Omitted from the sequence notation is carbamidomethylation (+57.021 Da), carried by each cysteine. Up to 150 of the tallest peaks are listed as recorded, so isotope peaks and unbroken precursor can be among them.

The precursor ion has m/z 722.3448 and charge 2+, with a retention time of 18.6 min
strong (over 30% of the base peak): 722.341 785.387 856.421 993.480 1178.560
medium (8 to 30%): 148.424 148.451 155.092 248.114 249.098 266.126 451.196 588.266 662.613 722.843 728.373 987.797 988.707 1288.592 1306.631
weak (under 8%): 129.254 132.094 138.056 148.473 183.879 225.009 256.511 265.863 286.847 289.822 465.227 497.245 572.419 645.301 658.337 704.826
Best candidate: HQGQHAGPGPSSQR (90%)
Theoretical neutral mass: 1442.6763 Da | Precursor mass error: -0.9 ppm | Explained intensity: 75% | From protein: Uncharacterized protein (g.31471, A0A1B6F3T3)
Annotated peaks: 728.37: y7, 785.39: y8, 856.42: y9, 993.48: y10, 497.25: y10^2, 1178.56: y12, 1306.63: y13, 266.13: b2, 451.20: b4, 588.27: b5, 1288.59: y13-H2O, 645.30: y13-NH3^2, 248.11: b2-H2O, 249.10: b2-NH3, 722.34: parent^2, 722.84: parent^2 13C

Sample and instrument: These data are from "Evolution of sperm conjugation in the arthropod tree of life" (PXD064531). Conditions of this sample: organism: Cuerna striata; material: spermatostyles (pooled from several males); extract: SDS-PAGE gel slice, in-gel tryptic digest; fraction: gel slice 3. The protein sample was treated with trypsin for digestion. The instrument was Orbitrap Fusion Lumos.